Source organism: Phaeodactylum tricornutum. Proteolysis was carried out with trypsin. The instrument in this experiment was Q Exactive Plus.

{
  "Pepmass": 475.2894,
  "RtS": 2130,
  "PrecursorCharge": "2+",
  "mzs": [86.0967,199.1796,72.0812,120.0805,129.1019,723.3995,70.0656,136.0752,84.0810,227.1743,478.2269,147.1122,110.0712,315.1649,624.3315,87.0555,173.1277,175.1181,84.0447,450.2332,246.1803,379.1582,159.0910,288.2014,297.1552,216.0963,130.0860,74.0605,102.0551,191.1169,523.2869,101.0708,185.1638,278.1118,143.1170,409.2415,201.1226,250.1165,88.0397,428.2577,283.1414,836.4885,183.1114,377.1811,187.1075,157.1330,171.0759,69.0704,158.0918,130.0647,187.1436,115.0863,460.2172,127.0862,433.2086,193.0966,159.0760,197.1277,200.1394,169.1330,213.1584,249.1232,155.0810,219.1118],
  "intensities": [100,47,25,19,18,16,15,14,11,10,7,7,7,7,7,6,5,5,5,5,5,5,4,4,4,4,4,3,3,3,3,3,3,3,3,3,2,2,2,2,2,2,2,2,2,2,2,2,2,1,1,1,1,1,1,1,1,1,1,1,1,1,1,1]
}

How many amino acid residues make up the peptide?
The peptide is 8 residues long.

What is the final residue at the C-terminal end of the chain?
Lysine, K.

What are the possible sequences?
{"LIVTNYVK": 0.99}

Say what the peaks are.
147.1122 -> y1 | 246.1803 -> y2 | 409.2415 -> y3 | 523.2869 -> y4 | 624.3315 -> y5 | 723.3995 -> y6 | 836.4885 -> y7 | 227.1743 -> b2 | 129.1019 -> y1-H2O | 130.0860 -> y1-NH3 | 199.1796 -> a2 | 173.1277 -> int VT-CO | 183.1114 -> int VT-H2O | 185.1638 -> int IV-CO | 201.1226 -> int VT | 213.1584 -> int IV | 216.0963 -> int TN | 250.1165 -> int NY-CO | 278.1118 -> int NY | 297.1552 -> int VTN-H2O | 315.1649 -> int VTN | 377.1811 -> int NYV | 379.1582 -> int TNY | 478.2269 -> int VTNY | 72.0812 -> imm. V | 74.0605 -> imm. T | 84.0810 -> imm. K-NH3 | 86.0967 -> imm. L/I | 87.0555 -> imm. N | 136.0752 -> imm. Y

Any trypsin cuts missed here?
No, none.